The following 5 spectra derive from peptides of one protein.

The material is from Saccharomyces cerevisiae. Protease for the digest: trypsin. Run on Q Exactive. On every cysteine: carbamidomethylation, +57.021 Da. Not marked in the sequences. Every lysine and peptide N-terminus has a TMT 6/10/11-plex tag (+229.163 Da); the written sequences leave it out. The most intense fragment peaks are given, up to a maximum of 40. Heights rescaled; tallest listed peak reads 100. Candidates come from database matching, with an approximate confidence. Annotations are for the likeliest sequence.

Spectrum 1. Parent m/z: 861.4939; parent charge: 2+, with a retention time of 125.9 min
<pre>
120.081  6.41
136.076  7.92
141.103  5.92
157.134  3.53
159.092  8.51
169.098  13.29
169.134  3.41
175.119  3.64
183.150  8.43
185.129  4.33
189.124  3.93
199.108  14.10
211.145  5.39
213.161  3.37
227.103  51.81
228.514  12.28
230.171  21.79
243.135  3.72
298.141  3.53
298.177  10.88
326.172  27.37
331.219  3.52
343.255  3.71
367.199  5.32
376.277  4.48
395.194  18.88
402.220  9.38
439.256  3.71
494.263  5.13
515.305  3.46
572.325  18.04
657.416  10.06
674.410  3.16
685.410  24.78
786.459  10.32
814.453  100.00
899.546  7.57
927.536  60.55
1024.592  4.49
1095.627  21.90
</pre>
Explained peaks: 189.124 = y(2) | 402.220 = b(2) | 515.305 = b(3) | 572.325 = b(4) | 685.410 = b(5) | 814.453 = b(6) | 927.536 = b(7) | 1024.592 = b(8) | 1095.627 = b(9) | 657.416 = a(5) | 786.459 = a(6) | 899.546 = a(7) | 141.103 = internal PA-CO | 157.134 = internal LA-CO | 169.098 = internal PA | 183.150 = internal IP-CO | 185.129 = internal LA | 199.108 = internal PE-CO | 211.145 = internal IP | 213.161 = internal VL | 227.103 = internal PE | 243.135 = internal IE | 298.141 = internal APE | 326.172 = internal PEV | 395.194 = internal PAPE | 439.256 = internal PEVL | 494.263 = internal PAPEV | 230.171 = whole tag
Peptide matches:
  GDLGIEIPAPEVLAV, high

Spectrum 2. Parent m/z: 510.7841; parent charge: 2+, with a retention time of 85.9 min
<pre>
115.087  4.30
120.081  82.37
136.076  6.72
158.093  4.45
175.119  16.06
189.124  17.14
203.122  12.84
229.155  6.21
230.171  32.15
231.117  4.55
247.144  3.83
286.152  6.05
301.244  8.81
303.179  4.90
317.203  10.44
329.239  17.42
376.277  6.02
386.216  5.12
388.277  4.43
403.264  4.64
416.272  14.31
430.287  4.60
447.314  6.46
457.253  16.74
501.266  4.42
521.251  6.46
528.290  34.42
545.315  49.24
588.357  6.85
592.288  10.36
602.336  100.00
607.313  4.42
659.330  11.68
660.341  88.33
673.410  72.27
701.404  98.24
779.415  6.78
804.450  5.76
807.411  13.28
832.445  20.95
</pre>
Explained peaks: 189.124 = y(2) | 329.239 = b(1) | 430.287 = b(2) | 545.315 = b(3) | 602.336 = b(4) | 701.404 = b(5) | 832.445 = b(6) | 301.244 = a(1) | 673.410 = a(5) | 804.450 = a(6) | 230.171 = whole tag
Peptide matches:
  VTDGVMVA, high

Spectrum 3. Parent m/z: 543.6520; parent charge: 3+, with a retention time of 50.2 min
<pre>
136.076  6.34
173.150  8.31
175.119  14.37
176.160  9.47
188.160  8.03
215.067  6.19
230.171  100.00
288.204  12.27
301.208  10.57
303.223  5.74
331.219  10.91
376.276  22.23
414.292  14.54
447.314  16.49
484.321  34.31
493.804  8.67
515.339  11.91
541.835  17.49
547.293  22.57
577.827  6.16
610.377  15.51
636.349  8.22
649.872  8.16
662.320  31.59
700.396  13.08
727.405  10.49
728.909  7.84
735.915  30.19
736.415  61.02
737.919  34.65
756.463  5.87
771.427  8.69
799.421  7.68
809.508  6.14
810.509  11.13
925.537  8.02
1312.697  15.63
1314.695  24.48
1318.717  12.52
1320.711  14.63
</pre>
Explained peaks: 376.276 = y(1) | 447.314 = y(2) | 610.377 = y(3) | 484.321 = y(4)^2 | 541.835 = y(5)^2 | 649.872 = y(7)^2 | 331.219 = b(1) | 547.293 = b(3) | 662.320 = b(4) | 303.223 = a(1) | 136.076 = imm(Y) | 230.171 = whole tag
Peptide matches:
  TTDDKYAK, high

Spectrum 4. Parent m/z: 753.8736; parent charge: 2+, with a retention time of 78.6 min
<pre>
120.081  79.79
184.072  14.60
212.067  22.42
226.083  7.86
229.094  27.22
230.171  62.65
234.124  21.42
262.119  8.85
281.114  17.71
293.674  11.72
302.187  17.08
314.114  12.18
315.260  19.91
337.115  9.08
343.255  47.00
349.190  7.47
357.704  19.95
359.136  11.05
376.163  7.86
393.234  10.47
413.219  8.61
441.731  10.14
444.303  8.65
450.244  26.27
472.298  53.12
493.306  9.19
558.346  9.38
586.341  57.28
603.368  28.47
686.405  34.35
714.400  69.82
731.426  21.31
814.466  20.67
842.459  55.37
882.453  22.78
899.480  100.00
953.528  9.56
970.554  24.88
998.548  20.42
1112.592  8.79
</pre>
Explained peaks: 281.114 = y(2) | 343.255 = b(1) | 472.298 = b(2) | 586.341 = b(3) | 714.400 = b(4) | 842.459 = b(5) | 899.480 = b(6) | 998.548 = b(7) | 1112.592 = b(8) | 882.453 = b(6)-NH3 | 315.260 = a(1) | 444.303 = a(2) | 558.346 = a(3) | 686.405 = a(4) | 814.466 = a(5) | 970.554 = a(7) | 229.094 = internal NN | 234.124 = internal NF-CO | 262.119 = internal NF | 376.163 = internal NNF | 120.081 = imm(F) | 230.171 = whole tag
Peptide matches:
  IENQQGVNNFD, high

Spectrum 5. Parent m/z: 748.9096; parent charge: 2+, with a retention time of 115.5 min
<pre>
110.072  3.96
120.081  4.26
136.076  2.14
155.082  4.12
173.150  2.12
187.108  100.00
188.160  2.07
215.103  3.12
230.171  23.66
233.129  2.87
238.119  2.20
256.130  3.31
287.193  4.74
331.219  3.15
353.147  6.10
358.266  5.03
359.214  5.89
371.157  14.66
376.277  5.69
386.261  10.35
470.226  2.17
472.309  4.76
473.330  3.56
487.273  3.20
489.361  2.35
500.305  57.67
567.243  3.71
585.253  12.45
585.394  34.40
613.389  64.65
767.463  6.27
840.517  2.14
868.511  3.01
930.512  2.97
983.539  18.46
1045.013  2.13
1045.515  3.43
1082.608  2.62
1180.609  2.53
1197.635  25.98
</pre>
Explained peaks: 187.108 = y(2) | 287.193 = b(1) | 386.261 = b(2) | 500.305 = b(3) | 613.389 = b(4) | 767.463 = b(6) | 868.511 = b(7) | 983.539 = b(8) | 1082.608 = b(9) | 1197.635 = b(10) | 1180.609 = b(10)-NH3 | 358.266 = a(2) | 472.309 = a(3) | 585.394 = a(4) | 840.517 = a(7) | 155.082 = internal PG | 215.103 = internal DV | 238.119 = internal PGT-H2O | 256.130 = internal PGT | 371.157 = internal PGTD | 470.226 = internal PGTDV | 585.253 = internal PGTDVD | 230.171 = whole tag
Peptide matches:
  GVNLPGTDVDLPA, high

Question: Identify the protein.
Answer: Pyruvate kinase 1 (CDC19, P00549).

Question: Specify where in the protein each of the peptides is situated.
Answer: TTDDKYAK (112-119), GVNLPGTDVDLPA (178-190), IENQQGVNNFD (241-251), VTDGVMVA (256-263), GDLGIEIPAPEVLAV (265-279).

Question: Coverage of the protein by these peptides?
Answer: The peptides include 55 of the 500 residues of the protein (11%).